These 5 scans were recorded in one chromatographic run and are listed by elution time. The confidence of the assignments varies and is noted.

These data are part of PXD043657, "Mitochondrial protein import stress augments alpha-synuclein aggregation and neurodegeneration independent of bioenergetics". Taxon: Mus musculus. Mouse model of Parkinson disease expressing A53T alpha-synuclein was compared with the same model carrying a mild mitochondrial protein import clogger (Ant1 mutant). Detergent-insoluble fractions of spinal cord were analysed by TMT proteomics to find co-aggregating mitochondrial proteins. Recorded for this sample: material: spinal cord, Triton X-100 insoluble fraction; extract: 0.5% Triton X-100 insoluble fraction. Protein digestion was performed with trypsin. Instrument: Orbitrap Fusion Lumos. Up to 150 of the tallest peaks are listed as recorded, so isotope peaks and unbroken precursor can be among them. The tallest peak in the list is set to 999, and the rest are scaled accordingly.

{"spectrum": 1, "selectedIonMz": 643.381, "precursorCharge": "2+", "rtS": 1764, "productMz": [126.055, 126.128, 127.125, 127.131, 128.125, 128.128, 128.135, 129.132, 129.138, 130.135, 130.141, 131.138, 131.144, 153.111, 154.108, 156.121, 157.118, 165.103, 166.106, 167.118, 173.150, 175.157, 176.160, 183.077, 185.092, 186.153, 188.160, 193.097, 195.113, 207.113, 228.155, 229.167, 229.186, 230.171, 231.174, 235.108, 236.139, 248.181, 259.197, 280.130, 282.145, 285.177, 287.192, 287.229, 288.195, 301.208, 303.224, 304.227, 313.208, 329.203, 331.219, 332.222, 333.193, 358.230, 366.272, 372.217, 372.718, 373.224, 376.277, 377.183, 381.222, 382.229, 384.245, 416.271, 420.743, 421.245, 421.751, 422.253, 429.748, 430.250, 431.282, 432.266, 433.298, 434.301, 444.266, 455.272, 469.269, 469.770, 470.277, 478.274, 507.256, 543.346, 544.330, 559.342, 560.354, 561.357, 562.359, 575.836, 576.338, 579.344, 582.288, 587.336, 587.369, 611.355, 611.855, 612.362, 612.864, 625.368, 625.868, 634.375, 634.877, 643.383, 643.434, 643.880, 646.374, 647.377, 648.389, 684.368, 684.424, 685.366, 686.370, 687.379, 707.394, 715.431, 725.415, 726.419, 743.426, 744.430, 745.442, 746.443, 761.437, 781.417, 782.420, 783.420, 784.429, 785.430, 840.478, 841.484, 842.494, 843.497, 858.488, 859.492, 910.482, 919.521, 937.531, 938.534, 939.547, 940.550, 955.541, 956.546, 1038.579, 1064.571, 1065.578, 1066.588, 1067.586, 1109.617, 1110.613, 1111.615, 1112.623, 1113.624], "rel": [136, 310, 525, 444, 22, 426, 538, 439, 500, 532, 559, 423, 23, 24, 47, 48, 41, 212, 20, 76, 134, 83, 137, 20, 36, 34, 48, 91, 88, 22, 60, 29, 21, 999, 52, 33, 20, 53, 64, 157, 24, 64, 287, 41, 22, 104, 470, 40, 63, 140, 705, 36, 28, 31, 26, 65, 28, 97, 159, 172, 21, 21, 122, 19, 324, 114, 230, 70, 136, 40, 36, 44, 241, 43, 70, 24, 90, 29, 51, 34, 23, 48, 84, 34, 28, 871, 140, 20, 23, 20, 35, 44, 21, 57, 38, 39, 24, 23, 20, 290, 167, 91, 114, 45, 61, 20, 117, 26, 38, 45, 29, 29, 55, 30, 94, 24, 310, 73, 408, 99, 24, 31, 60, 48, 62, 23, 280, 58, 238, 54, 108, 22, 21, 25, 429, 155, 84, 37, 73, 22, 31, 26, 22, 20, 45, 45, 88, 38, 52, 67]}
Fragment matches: 376.277 -> y1+ +K[+229.1629], 433.298 -> y2+ +G, 561.357 -> y3+ +Q, 648.389 -> y4+ +S, 745.442 -> y5+ +P, 373.224 -> y5++, 842.494 -> y6+ +P, 955.541 -> y7+ +P[+15.9949], 478.274 -> y7++, 331.219 -> b1+ +[+229.1629]-T, 444.266 -> b2+ +P[+15.9949], 910.482 -> b7+, 543.346 -> y3-H2O+, 544.330 -> y3-NH3+, 937.531 -> y7-H2O+, 469.269 -> y7-H2O++, 707.394 -> b5-H2O+, 303.224 -> a1+, 416.271 -> a2+, 634.375 -> precursor-H2O++, 643.383 -> precursor++, 167.118 -> PP-CO internal, 185.092 -> PS internal, 195.113 -> PP internal, 282.145 -> PPS internal, 230.171 -> cleaved tag, 126.128 -> reporter ion, 127.125 -> reporter ion, 127.131 -> reporter ion, 128.125 -> reporter ion, 128.128 -> reporter ion, 128.135 -> reporter ion, 129.132 -> reporter ion, 129.138 -> reporter ion, 130.135 -> reporter ion, 130.141 -> reporter ion, 131.138 -> reporter ion, 131.144 -> reporter ion, 231.174 -> cleaved tag isotope, 304.227 -> a1+ isotope, 332.222 -> b1+ isotope, 434.301 -> y2+ isotope, 469.770 -> y7-H2O++ isotope, 562.359 -> y3+ isotope, 634.877 -> precursor-H2O++ isotope, 643.880 -> precursor++ isotope, 746.443 -> y5+ isotope, 843.497 -> y6+ isotope, 938.534 -> y7-H2O+ isotope, 956.546 -> y7+ isotope
Best hit: [+229.1629]-TP[+15.9949]PPSQGK[+229.1629]
Certainty: very low
Next best: [+229.1629]-TPP[+15.9949]PSQGK[+229.1629] (very low); [+229.1629]-TPPP[+15.9949]SQGK[+229.1629] (very low)
Same sequence; the site is what is uncertain.
Neutral mass: 1284.747 Da

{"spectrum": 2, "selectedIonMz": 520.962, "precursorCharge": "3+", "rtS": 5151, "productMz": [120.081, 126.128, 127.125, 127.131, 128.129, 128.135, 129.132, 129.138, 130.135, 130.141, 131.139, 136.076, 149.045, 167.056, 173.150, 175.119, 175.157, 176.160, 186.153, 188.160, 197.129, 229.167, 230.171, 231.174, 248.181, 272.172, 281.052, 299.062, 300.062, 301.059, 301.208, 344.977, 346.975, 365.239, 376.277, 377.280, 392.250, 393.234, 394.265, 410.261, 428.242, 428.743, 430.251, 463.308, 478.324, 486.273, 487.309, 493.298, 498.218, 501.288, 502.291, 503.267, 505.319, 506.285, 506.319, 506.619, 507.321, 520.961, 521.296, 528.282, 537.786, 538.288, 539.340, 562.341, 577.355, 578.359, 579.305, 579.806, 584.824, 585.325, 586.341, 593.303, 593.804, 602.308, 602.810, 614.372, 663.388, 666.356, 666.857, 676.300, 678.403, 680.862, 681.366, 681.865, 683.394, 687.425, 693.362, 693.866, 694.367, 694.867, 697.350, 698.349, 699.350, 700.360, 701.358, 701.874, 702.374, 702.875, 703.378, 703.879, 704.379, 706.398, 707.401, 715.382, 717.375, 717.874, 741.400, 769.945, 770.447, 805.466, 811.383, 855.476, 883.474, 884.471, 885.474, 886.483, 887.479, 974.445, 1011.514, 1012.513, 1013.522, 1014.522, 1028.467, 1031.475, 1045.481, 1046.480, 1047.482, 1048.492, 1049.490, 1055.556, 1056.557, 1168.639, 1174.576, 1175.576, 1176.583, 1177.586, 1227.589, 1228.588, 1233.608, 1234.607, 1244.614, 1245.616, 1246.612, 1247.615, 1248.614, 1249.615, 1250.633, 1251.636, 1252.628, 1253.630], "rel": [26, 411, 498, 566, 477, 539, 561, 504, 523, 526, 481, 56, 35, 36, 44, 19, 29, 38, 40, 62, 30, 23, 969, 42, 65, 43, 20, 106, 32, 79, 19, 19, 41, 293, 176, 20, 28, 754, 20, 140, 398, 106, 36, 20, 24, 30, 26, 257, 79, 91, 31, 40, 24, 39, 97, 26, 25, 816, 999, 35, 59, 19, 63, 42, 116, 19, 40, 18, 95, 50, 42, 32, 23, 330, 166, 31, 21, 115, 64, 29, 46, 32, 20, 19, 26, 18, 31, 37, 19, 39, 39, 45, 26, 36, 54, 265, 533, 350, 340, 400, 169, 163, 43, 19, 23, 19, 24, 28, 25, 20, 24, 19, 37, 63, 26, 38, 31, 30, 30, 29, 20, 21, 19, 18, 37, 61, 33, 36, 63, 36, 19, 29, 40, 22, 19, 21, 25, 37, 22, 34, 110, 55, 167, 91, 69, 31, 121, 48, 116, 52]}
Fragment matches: none made
Best hit: no peptide assigned
Neutral mass: 1559.864 Da

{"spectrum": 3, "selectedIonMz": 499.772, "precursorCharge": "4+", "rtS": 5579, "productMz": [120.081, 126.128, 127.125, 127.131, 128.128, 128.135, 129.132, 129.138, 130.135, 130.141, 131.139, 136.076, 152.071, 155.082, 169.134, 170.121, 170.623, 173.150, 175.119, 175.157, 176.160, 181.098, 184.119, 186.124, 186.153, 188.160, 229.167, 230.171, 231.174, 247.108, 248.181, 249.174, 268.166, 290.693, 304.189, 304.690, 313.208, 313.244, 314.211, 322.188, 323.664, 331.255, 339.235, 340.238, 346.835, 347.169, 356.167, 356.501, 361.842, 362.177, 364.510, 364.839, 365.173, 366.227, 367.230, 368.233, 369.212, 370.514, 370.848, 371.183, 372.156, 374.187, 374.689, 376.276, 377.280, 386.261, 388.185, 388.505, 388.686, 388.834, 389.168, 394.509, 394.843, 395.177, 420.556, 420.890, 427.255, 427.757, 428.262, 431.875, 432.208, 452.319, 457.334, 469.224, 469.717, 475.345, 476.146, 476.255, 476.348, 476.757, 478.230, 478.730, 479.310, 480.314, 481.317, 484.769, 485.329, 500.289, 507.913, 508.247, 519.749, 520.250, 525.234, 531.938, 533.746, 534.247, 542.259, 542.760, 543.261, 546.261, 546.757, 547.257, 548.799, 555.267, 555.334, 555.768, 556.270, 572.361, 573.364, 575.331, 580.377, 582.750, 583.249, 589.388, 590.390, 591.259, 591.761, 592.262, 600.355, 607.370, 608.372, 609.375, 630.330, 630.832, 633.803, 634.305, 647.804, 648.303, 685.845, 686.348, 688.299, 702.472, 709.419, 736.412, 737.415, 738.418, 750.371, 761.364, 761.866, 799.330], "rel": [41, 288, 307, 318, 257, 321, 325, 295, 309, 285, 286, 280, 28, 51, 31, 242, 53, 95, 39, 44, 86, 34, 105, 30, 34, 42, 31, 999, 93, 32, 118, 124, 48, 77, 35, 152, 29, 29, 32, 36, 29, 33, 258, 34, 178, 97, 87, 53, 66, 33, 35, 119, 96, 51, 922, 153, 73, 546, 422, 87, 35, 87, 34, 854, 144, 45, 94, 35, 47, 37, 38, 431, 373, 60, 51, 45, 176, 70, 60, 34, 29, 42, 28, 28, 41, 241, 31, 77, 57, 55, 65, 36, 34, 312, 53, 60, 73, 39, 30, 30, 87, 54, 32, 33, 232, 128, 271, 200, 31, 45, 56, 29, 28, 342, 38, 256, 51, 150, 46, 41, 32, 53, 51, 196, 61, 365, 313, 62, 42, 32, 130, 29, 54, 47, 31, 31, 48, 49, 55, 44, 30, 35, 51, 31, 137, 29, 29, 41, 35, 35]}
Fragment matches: 376.276 -> y1+ +K[+229.1629], 475.345 -> y2+ +V, 589.388 -> y3+ +N, 702.472 -> y4+ +L, 484.769 -> y6++ +D[+37.9469]L, 548.799 -> y7++ +Q, 630.330 -> y8++ +Y, 367.230 -> b1+ +[+229.1629]-H, 184.119 -> b1++, 480.314 -> b2+ +L, 608.372 -> b3+ +Q, 304.690 -> b3++, 737.415 -> b4+ +E, 369.212 -> b4++, 591.259 -> b7++ +YQD[+37.9469], 647.804 -> b8++ +L, 761.364 -> b10++ +LN, 457.334 -> y2-H2O+, 572.361 -> y3-NH3+, 476.255 -> y6-NH3++, 685.845 -> y9-H2O++, 750.371 -> y10-NH3++, 582.750 -> b7-NH3++, 339.235 -> a1+, 452.319 -> a2+, 580.377 -> a3+, 709.419 -> a4+, 136.076 -> immonium Y, 230.171 -> cleaved tag, 126.128 -> reporter ion, 127.125 -> reporter ion, 127.131 -> reporter ion, 128.128 -> reporter ion, 128.135 -> reporter ion, 129.132 -> reporter ion, 129.138 -> reporter ion, 130.135 -> reporter ion, 130.141 -> reporter ion, 131.139 -> reporter ion, 231.174 -> cleaved tag isotope, 340.238 -> a1+ isotope, 368.233 -> b1+ isotope, 377.280 -> y1+ isotope, 476.348 -> y2+ isotope, 476.757 -> y6-NH3++ isotope, 481.317 -> b2+ isotope, 573.364 -> y3-NH3+ isotope, 583.249 -> b7-NH3++ isotope, 590.390 -> y3+ isotope, 591.761 -> b7++ isotope, 592.262 -> b7++ 2nd isotope, 609.375 -> b3+ isotope, 630.832 -> y8++ isotope, 648.303 -> b8++ isotope, 686.348 -> y9-H2O++ isotope, 738.418 -> b4+ isotope, 761.866 -> b10++ isotope
Best hit: [+229.1629]-HLQEYQDLLNVK[+229.1629] with a calcium ion in place of two protons (+37.947 Da); the site is not settled
Certainty: fairly high
Species: Mus musculus
Neutral mass: 1995.059 Da

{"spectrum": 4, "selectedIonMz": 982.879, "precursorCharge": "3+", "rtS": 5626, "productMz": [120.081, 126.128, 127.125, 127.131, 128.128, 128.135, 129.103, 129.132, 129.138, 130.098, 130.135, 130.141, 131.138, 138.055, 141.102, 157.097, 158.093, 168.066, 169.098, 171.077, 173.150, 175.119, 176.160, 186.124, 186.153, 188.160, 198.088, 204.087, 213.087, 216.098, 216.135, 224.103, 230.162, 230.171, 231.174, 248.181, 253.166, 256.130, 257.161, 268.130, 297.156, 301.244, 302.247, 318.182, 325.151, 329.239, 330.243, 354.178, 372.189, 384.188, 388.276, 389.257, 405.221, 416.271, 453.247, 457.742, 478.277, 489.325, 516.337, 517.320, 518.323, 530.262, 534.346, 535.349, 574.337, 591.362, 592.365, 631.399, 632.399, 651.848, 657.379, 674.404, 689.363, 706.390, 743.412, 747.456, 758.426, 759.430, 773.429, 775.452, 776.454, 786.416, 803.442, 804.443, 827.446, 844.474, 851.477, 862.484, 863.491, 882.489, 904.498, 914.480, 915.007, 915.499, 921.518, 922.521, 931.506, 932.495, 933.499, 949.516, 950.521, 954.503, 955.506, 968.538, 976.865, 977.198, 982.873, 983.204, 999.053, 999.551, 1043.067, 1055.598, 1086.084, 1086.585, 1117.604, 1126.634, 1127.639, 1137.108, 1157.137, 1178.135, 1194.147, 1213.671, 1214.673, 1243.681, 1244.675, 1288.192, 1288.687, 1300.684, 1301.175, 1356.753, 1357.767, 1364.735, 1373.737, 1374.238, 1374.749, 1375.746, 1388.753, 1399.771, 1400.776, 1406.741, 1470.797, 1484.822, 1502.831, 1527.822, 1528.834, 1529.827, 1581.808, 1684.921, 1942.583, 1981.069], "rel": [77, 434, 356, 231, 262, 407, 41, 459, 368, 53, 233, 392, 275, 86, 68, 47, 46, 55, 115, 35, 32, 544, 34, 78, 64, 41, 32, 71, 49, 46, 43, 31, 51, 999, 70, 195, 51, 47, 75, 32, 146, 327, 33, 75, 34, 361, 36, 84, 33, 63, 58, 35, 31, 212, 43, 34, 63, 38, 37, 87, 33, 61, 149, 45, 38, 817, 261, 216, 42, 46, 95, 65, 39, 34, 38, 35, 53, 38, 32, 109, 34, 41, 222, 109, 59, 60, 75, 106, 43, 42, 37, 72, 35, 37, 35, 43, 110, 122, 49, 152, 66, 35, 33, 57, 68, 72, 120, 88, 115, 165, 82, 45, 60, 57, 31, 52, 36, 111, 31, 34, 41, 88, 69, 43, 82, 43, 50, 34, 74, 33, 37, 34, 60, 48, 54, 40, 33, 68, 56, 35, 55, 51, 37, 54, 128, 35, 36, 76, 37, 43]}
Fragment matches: 175.119 -> y1+ +R, 478.277 -> y4+ +GFV, 591.362 -> y5+ +L, 706.390 -> y6+ +D, 803.442 -> y7+ +P, 915.007 -> y18++, 999.053 -> y20++ +PA, 1086.084 -> y22++ +SS, 329.239 -> b1+ +[+229.1629]-V, 416.271 -> b2+ +S, 517.320 -> b3+ +T, 1244.675 -> b10+, 1528.834 -> b14+, 158.093 -> y1-NH3+, 257.161 -> y2-NH3+, 574.337 -> y5-NH3+, 689.363 -> y6-NH3+, 786.416 -> y7-NH3+, 1055.598 -> y9-NH3+, 1126.634 -> y10-NH3+, 1213.671 -> y11-NH3+, 1399.771 -> y13-NH3+, 1470.797 -> y14-NH3+, 1527.822 -> y15-NH3+, 844.474 -> b6-NH3+, 931.506 -> b7-NH3+, 301.244 -> a1+, 388.276 -> a2+, 489.325 -> a3+, 129.103 -> GV-CO internal, 141.102 -> PA-CO internal, 157.097 -> GV internal, 169.098 -> PA internal, 198.088 -> GAS-H2O internal, 213.087 -> PD internal, 216.098 -> GAS internal, 256.130 -> SPA internal, 297.156 -> PAQ internal, 318.182 -> LGF internal, 354.178 -> PAQG internal, 384.188 -> SPAQ internal, 453.247 -> PAQGV internal, 530.262 -> PDLGF internal, 120.081 -> immonium F, 230.171 -> cleaved tag, 126.128 -> reporter ion, 127.125 -> reporter ion, 127.131 -> reporter ion, 128.128 -> reporter ion, 128.135 -> reporter ion, 129.132 -> reporter ion, 129.138 -> reporter ion, 130.135 -> reporter ion, 130.141 -> reporter ion, 131.138 -> reporter ion, 231.174 -> cleaved tag isotope, 302.247 -> a1+ isotope, 330.243 -> b1+ isotope, 518.323 -> b3+ isotope, 592.365 -> y5+ isotope, 804.443 -> y7+ isotope, 999.551 -> y20++ isotope, 1086.585 -> y22++ isotope, 1127.639 -> y10-NH3+ isotope, 1214.673 -> y11-NH3+ isotope, 1400.776 -> y13-NH3+ isotope, 1529.827 -> b14+ isotope
Best hit: [+229.1629]-VSTRTSSPAQGVGASVSALRPDLGFVR selected as M+2
Certainty: medium
Next best: [+229.1629]-VSTRTSSPAQ[+0.9840]GVGASVSALRPDLGFVR selected as M+1 (very low)
A deamidated peptide is hard to tell from a heavier isotope of the unmodified one.
Species: Mus musculus
Neutral mass: 2945.615 Da (M+2 peak)

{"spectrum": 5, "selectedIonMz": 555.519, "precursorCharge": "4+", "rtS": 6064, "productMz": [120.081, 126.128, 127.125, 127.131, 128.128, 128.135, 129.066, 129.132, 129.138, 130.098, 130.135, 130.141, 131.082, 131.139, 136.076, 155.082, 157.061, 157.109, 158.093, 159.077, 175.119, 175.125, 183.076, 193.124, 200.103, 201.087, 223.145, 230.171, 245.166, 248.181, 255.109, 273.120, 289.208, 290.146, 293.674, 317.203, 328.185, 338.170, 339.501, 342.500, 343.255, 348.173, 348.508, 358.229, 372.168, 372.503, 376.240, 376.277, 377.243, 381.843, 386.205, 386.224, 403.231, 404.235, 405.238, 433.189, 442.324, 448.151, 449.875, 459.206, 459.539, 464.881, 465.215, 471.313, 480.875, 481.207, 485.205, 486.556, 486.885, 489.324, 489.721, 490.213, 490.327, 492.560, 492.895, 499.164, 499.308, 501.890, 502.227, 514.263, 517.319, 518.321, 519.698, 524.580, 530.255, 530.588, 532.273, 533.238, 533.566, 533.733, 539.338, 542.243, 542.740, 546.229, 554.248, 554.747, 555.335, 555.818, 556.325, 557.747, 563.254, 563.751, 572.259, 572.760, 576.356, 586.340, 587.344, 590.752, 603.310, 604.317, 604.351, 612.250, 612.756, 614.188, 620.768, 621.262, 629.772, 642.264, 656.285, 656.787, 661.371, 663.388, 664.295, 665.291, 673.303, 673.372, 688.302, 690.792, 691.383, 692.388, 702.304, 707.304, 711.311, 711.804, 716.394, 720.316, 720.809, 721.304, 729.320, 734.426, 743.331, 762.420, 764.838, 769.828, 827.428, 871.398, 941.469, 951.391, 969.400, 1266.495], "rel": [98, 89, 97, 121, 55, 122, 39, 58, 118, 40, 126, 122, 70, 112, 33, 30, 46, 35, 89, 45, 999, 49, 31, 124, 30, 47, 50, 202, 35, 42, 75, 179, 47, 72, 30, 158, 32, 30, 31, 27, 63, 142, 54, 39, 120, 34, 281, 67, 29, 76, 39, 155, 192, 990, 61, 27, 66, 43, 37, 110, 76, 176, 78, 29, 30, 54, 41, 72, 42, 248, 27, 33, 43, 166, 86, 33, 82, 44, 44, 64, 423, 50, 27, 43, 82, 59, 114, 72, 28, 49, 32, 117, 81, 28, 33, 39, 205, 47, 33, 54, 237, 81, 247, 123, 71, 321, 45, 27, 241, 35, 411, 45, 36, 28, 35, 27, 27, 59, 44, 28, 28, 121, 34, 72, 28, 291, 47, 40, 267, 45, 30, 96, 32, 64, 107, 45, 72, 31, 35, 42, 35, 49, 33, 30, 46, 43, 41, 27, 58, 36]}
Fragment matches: 175.119 -> y1+ +R, 290.146 -> y2+ +D, 403.231 -> y3+ +L, 532.273 -> y4+ +E, 603.310 -> y5+ +A, 716.394 -> y6+ +L, 629.772 -> y10++, 665.291 -> y11++ +A, 729.320 -> y12++ +Q, 764.838 -> y13++ +A, 317.203 -> b1+ +[+229.1629]-S, 404.235 -> b2+ +S, 517.319 -> b3+ +L, 604.351 -> b4+ +S, 691.383 -> b5+ +S, 762.420 -> b6+ +A, 157.109 -> y1-H2O+, 158.093 -> y1-NH3+, 273.120 -> y2-NH3+, 386.205 -> y3-NH3+, 514.263 -> y4-H2O+, 827.428 -> y7-NH3+, 941.469 -> y8-NH3+, 620.768 -> y10-H2O++, 621.262 -> y10-NH3++, 656.285 -> y11-H2O++, 720.316 -> y12-H2O++, 720.809 -> y12-NH3++, 386.224 -> b2-H2O+, 499.308 -> b3-H2O+, 586.340 -> b4-H2O+, 673.372 -> b5-H2O+, 289.208 -> a1+, 376.240 -> a2+, 489.324 -> a3+, 576.356 -> a4+, 663.388 -> a5+, 734.426 -> a6+, 131.082 -> SA-CO internal, 159.077 -> SA internal, 183.076 -> AE-H2O internal, 200.103 -> AQ internal, 201.087 -> AE internal, 120.081 -> immonium F, 230.171 -> cleaved tag, 126.128 -> reporter ion, 127.125 -> reporter ion, 127.131 -> reporter ion, 128.128 -> reporter ion, 128.135 -> reporter ion, 129.132 -> reporter ion, 129.138 -> reporter ion, 130.135 -> reporter ion, 130.141 -> reporter ion, 131.139 -> reporter ion, 377.243 -> a2+ isotope, 405.238 -> b2+ isotope, 490.327 -> a3+ isotope, 518.321 -> b3+ isotope, 587.344 -> b4-H2O+ isotope, 604.317 -> y5+ isotope, 656.787 -> y11-H2O++ isotope, 692.388 -> b5+ isotope
Best hit: [+229.1629]-SSLSSAQADFNQLAELDR with a calcium ion in place of two protons (+37.947 Da); the site is not settled
Certainty: fairly high
Species: Mus musculus
Neutral mass: 2218.047 Da